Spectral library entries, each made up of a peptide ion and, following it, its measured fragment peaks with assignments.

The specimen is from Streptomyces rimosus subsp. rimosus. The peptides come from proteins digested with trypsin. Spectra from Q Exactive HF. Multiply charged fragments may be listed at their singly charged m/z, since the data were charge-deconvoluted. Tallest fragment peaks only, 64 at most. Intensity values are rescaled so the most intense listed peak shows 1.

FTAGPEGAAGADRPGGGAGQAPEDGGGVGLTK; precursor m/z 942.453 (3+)
199.1076:0.06 [internal-PE-CO]
221.1292:0.15 [a2+]
226.1188:0.04 [internal-AGP]
227.1030:0.12 [internal-PE]
230.1137:0.05 [internal-TAG]
231.1136:0.24 [b2-H2O+]
248.1609:0.09 [y2+]
249.1252:0.09 [b2+]
284.1244:0.15 [internal-GPE]
302.1509:0.14 [b3-H2O+]
327.1678:0.05 [internal-TAGP]
355.1625:0.08 [internal-AGPE]
359.1725:0.04 [b4-H2O+]
377.1835:0.05 [b4+]
412.1863:0.05
418.2668:0.17 [y4+]
483.2245:0.07 [internal-PEGAAG]
554.2632:0.04
603.2793:0.04 [b6+]
612.2728:0.05
688.4022:0.43 [y8+]
710.8376:0.05
713.3341:0.04 [b8-H2O+]
739.8513:0.04
803.4293:0.15 [y9+]
812.4288:0.04
815.4407:0.04
817.0689:0.09
825.3906:0.04
830.4391:0.11
915.5268:0.07
925.5179:0.21
926.4970:0.07
932.4766:0.04 [y10+]
933.4561:0.06
995.4708:0.10
1029.5247:0.94 [y11+]
1066.5134:0.07
1093.5148:0.04
1100.5669:0.16 [y12+]
1177.5829:0.06
1194.5656:0.09
1216.0706:0.04 [y28-H2O++]
1285.6581:0.04 [y14+]
1407.6239:0.05
1420.6835:0.06
1477.6783:0.08
1624.8025:0.07 [y19+]
1780.9108:0.22 [y20+]
1895.9330:0.05 [y21+]
1966.9752:0.11 [y22+]
2005.9602:0.05 [y23-H2O+]
2023.9822:0.72 [y23+]
2076.9927:0.04 [y24-H2O+]
2095.0222:0.94 [y24+]
2166.0674:0.36 [y25+]
2223.0796:1.00 [y26+]
2333.1316:0.10
2352.1189:0.21 [y27+]
2431.1580:0.06 [y28-H2O+]
2449.1887:0.40 [y28+]
2506.2058:0.59 [y29+]
2559.2085:0.06 [y30-H2O+]
2577.2349:0.40 [y30+]
Chance of being right: 99%

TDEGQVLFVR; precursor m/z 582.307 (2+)
84.0453:0.15 [imm. E-H2O]
84.0817:0.12
86.0973:1.00 [imm. L/I]
88.0402:0.07 [imm. D]
101.0717:0.15 [imm. Q]
102.0557:0.15 [imm. E]
110.0719:0.55
112.0877:0.05 [imm. R-NH3]
115.0872:0.06
120.0814:0.23 [imm. F]
129.0664:0.15
129.1030:0.19
136.0763:0.35
143.1183:0.08
145.0978:0.06
147.1133:0.07
155.0814:0.05
157.0973:0.08
157.1339:0.09
158.0927:0.06 [y1-NH3+]
171.0769:0.22
171.1130:0.06
175.1196:0.48 [y1+]
183.1137:0.06
185.1292:0.05
185.1660:0.05
186.0877:0.08 [internal-GQ]
187.1448:0.05
189.0875:0.26 [a2+]
197.1290:0.06
201.1240:0.07
204.1350:0.05
208.1086:0.07
217.0824:0.51 [b2+]
228.1352:0.13 [internal-QV]
229.1170:0.06
234.1244:0.20
245.0768:0.09 [internal-DE]
249.1605:0.11
262.1195:0.09
271.1756:0.07
274.1881:0.10 [y2+]
277.1545:0.05
297.1199:0.10
299.1719:0.07
346.1255:0.06 [b3+]
361.1877:0.06
421.2569:0.23 [y3+]
489.2422:0.05
534.3423:0.37 [y4+]
560.2778:0.07
565.3193:0.06
633.4114:0.38 [y5+]
636.3513:0.07
673.3640:0.09
761.4714:0.14 [y6+]
765.3861:0.16
802.4050:0.21
818.4913:0.47 [y7+]
864.4673:0.05
901.4743:0.21
947.5344:0.38 [y8+]
995.5743:0.17
1062.5574:0.10 [y9+]
Chance of being right: 99%